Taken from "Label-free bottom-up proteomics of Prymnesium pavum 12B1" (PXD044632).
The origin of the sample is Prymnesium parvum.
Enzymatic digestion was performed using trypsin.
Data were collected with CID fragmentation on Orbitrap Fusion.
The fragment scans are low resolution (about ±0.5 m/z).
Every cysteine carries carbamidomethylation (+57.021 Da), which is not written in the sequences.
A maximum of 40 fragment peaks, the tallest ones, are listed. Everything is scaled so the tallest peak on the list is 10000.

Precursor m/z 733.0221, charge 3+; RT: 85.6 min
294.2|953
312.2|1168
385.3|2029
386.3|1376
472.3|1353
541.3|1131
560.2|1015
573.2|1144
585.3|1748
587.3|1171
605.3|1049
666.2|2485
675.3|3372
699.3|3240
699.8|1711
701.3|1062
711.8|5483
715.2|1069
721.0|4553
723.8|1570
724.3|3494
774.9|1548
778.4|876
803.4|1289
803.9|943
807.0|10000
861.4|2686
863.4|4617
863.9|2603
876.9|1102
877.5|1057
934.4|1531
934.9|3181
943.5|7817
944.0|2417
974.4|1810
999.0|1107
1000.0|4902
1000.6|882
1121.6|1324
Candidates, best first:
#1 TPLCIGSAEEVDRFNTM[+15.9949]LK, probable
Monoisotopic mass: 2196.0555 Da
Precursor mass error: -5.0 ppm
Explained intensity: 46%
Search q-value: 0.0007
Organism: Prymnesium parvum
Observed mass: 2196.044 Da
Peak labels: 807.0 (y14²⁺); 943.5 (y16²⁺); 1000.0 (y17²⁺); 863.4 (y15²⁺); 699.3 (y11²⁺); 385.3 (y6²⁺); 585.3 (b5); 934.4 (y16-H2O²⁺); 472.3 (b4); 312.2 (b3); 715.2 (b13²⁺); 701.3 (a7); 605.3 (y5-NH3); 294.2 (b3-H2O); 778.4 (y13²⁺)